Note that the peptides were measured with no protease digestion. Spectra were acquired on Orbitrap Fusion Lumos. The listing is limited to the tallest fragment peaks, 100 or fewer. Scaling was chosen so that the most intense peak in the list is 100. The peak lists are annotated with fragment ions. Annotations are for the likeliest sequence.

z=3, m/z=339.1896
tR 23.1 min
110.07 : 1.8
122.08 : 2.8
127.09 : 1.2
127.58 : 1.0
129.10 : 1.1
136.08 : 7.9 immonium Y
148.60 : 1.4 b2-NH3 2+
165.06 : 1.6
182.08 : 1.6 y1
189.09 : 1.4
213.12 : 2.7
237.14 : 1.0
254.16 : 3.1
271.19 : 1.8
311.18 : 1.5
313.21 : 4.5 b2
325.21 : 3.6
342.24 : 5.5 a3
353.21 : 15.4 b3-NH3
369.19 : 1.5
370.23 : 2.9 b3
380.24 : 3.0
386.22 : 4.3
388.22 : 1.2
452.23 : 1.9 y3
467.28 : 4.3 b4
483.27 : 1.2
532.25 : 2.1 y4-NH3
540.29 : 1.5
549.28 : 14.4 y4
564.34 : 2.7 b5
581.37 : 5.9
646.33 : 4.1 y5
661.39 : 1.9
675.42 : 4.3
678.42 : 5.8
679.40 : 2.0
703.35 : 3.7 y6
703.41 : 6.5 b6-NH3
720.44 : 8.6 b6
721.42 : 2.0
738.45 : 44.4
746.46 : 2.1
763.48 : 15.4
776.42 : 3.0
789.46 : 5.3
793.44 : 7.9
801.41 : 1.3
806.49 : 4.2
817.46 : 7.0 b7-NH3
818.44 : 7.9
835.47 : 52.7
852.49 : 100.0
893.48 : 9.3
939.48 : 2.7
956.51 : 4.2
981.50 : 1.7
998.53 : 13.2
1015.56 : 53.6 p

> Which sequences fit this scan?
RRGPPRNY, 0.99

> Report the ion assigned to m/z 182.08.
You are looking at y1 at m/z 182.08, which corresponds to the last residue (Y), charge 1+.

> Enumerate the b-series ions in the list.
b2, b3, b4, b5 and b6.

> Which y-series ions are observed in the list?
y1, y3, y4, y5 and y6.